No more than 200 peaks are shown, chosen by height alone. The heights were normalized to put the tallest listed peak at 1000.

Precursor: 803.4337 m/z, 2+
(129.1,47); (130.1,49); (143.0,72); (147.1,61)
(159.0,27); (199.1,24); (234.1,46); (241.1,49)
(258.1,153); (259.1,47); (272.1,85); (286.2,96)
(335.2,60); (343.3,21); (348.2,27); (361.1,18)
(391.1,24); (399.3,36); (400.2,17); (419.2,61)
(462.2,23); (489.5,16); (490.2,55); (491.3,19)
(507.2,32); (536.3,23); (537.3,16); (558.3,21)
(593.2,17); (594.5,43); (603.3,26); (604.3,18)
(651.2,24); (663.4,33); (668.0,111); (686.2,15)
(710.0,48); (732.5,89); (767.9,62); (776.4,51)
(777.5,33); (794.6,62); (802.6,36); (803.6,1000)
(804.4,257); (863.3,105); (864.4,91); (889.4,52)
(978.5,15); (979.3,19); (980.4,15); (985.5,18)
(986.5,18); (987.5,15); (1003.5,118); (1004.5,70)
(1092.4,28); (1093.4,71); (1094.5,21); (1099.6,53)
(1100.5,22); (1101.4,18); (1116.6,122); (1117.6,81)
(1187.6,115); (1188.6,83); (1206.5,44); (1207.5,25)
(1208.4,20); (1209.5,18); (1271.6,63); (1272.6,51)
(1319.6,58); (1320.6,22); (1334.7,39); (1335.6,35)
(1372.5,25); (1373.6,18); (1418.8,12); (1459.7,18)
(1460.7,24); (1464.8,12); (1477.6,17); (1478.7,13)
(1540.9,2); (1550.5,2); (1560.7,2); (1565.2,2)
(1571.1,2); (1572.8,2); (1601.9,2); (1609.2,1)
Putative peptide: AAEFALNILRGDTSK
Conf.: 99%
Competing matches: none in contention
Modifications: none
Elemental formula: C70H116N20O23
Precursor error: +0.4 ppm
Cleavages seen: 13 of 14
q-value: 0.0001
Neutral mass: 1604.853 Da
Peak labels: 147.1 y1+; 234.1 y2+; 335.2 y3+; 507.2 y5+; 663.4 y6+; 776.4 y7+; 889.4 y8+; 1003.5 y9+; 1116.6 y10+; 1187.6 y11+; 594.5 y11++; 1334.7 y12+; 668.0 y12++; 732.5 y13++; 767.9 y14++; 143.0 b2+; 272.1 b3+; 419.2 b4+; 490.2 b5+; 603.3 b6+; 1099.6 b10+; 1271.6 b12+; 1372.5 b13+; 1459.7 b14+; 129.1 y1-H2O+; 985.5 y9-H2O+; 986.5 y9-NH3+; 391.1 a4+; 462.2 a5+; 794.6 p-H2O++; 491.3 b5+ isotope; 777.5 y7+ isotope; 1004.5 y9+ isotope; 1100.5 b10+ isotope; 1117.6 y10+ isotope; 1188.6 y11+ isotope; 1272.6 b12+ isotope; 1335.6 y12+ isotope; 1373.6 b13+ isotope

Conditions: The biological material was derived from Xenopus laevis. Recorded for this sample: material: egg extract; extract: biotinylated H3.3 N-terminal tail peptide pull-down, streptavidin beads. Enzyme used for proteolysis: trypsin. Peptides were fragmented with HCD and the spectra were recorded on Orbitrap Fusion. Expect fragment mass errors of up to 0.5 m/z.